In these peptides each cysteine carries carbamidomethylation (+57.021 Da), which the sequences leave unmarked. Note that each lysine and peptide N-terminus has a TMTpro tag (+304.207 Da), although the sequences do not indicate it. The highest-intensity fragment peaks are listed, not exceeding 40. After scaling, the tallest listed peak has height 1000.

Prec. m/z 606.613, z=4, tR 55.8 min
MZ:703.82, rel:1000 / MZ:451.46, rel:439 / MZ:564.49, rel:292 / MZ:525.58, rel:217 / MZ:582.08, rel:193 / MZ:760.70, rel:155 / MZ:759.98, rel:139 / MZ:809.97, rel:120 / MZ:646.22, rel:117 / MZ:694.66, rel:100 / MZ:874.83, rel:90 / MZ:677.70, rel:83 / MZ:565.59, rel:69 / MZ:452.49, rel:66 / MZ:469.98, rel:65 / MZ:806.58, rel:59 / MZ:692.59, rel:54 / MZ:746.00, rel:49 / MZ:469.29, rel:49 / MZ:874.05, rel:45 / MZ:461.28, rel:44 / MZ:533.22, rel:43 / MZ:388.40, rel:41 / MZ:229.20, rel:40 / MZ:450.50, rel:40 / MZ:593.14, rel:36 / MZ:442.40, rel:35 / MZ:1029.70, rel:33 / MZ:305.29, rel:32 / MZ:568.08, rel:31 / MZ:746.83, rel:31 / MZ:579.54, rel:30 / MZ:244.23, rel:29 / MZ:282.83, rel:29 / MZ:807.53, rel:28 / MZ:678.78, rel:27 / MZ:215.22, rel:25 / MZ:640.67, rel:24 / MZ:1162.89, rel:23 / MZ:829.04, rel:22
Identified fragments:
282.83,y(2)++
442.40,b(1)
451.46,y(1)
452.49,y(1) M+1
525.58,b(6)++
564.49,y(2)
565.59,y(2) M+1
579.54,b(2)
582.08,b(7)++
646.22,b(8)++
677.70,y(3)
678.78,y(3) M+1
692.59,b(3)
694.66,b(9)-H2O++
703.82,b(9)++
759.98,b(10)++
806.58,y(4)
807.53,y(4) M+1
874.05,b(12)++
1162.89,b(7)
Peptide call: HHITQQLQDIVEILK [0.99]
Calculated mass: 2422.4193 Da | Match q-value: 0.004 | Observed mass: 2422.423 Da | Order not fixed by the main ion series: T4-Q6

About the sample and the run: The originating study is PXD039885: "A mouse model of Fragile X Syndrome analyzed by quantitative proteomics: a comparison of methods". The sample under study is from Mus musculus. Sample conditions: material: cerebellum; tmt mix: wild type and Fmr1 knockout. Digested with trypsin. Instrument: Orbitrap Eclipse; fragmentation: HCD. Low-resolution MS/MS; allow 0.5 m/z on fragment masses.